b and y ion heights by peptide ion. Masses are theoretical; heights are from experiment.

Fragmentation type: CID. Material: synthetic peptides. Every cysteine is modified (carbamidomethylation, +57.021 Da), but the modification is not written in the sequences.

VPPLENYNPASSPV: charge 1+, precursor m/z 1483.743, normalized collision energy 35
1384.674 [189] <y13+> / 1366.664 [68] <b13+> / 1287.622 [162] <y12+> / 1269.611 [1000] <b12+> / 1182.579 [203] <b11+> / 1095.547 [297] <b10+> / 1077.485 [41] <y10+> / 1024.510 [27] <b9+>
948.442 [27] <y9+> / 927.457 [703] <b8+> / 813.414 [149] <b7+> / 671.336 [27] <y7+> / 557.293 [54] <y6+>

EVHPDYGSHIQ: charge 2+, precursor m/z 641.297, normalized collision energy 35
1135.517 [50] <b10+> / 1053.475 [20] <y9+> / 1022.433 [100] <b9+> / 916.416 [1000] <y8+> / 885.374 [30] <b8+> / 819.363 [40] <y7+> / 741.320 [20] <b6+> / 704.336 [130] <y6+>
578.257 [60] <b5+> / 576.775 [120] <y10++> / 568.262 [340] <b10++> / 541.273 [50] <y5+> / 527.241 [590] <y9++> / 511.720 [350] <b9++> / 484.251 [10] <y4+> / 458.712 [40] <y8++>
397.219 [70] <y3+> / 366.177 [380] <b3+> / 260.160 [80] <y2+>

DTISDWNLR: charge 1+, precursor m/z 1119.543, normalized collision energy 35
1004.516 [1000] <y8+> / 945.431 [40] <b8+> / 903.468 [20] <y7+> / 832.347 [20] <b7+> / 790.384 [10] <y6+> / 703.352 [20] <y5+> / 588.325 [750] <y4+> / 402.246 [10] <y3+>